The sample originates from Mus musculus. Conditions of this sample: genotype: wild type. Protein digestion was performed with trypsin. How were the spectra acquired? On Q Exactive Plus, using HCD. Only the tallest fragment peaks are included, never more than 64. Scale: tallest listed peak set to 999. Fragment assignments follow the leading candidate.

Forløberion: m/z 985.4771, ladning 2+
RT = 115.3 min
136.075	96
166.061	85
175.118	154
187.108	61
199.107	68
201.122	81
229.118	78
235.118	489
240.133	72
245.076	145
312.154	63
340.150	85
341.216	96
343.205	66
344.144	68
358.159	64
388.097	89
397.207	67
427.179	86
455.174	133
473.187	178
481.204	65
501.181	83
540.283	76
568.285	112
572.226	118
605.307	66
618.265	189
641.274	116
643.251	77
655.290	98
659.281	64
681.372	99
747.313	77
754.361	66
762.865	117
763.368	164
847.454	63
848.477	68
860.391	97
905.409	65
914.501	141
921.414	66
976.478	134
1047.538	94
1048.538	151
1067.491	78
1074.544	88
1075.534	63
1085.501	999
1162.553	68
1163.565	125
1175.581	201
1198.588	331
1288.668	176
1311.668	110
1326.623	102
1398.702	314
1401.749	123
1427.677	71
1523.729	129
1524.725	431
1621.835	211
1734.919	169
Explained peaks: 245.08 b2, 340.15 b3-H2O, 344.14 internal DID, 358.16 b3, 455.17 b4-H2O, 473.19 b4, 481.20 y4, 605.31 internal PQLEH, 618.27 y5, 641.27 b6-H2O, 659.28 b6, 747.31 y6, 754.36 b7-H2O, 860.39 y7, 976.48 p-H2O^2, 1067.49 y9-H2O, 1085.50 y9, 1198.59 y10, 1311.67 y11, 1398.70 y12
Sequence: EDIDVSILPQLEHC[Carbamidomethyl]SSK (99%)
Chemical formula: C83H136N22O31S
Theoretical neutral mass: 1968.9463 Da
Mass error: -3.4 ppm
Share of listed intensity explained: 39%
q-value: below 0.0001
Protein match: Gamma-aminobutyric acid type B receptor subunit 1 (Gabbr1, Q9WV18)
Taxon: Mus musculus
Probable co-eluting peptide: GTVGEPTYDAEFQHFLR, 2+, precursor 983.97. Ions: 175.12 y1, 847.45 y6, 1047.54 y8, 1162.55 y9, 1523.73 y12